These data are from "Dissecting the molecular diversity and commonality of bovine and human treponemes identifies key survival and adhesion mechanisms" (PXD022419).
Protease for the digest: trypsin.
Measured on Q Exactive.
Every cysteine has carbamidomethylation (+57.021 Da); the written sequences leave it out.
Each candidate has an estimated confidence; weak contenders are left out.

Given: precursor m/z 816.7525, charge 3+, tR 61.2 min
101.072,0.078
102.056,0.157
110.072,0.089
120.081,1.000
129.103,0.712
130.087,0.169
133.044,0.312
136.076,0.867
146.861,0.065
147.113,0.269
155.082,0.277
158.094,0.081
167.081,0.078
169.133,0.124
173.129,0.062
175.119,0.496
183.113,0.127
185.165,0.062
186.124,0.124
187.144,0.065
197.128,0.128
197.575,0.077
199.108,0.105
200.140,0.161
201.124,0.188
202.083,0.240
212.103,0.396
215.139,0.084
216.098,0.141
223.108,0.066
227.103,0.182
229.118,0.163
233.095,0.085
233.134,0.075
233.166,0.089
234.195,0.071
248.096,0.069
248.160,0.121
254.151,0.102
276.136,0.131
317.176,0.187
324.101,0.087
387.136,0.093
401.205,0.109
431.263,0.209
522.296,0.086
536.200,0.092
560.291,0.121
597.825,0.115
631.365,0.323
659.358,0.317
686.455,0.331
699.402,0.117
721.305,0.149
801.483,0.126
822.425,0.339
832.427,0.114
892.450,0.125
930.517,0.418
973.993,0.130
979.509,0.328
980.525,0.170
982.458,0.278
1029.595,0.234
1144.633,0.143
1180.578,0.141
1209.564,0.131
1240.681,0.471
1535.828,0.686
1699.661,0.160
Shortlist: {"RFQQVYCPEPNVEDTIAILR": "confident, 99%"}
Intensity explained: 43%
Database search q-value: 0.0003
Protein: Chaperone protein ClpB (clpB, A0AA87TF51)
Measured neutral mass: 2447.236 Da
Stretches of unproven order: R1-Q4, P8-E9, P10-N11, T15-L19
Peak assignments:
* 101.072 = imm Q
* 102.056 = imm E
* 120.081 = imm F
* 133.044 = imm C(cam)
* 136.076 = imm Y
* 158.094 = y1-NH3
* 175.119 = y1
* 387.136 = int. CPE
* 401.205 = int. DTIA
* 560.291 = b4
* 631.365 = a5
* 659.358 = b5
* 686.455 = y6
* 801.483 = y7
* 822.425 = b6
* 930.517 = y8
* 982.458 = b7
* 1029.595 = y9
* 1240.681 = y11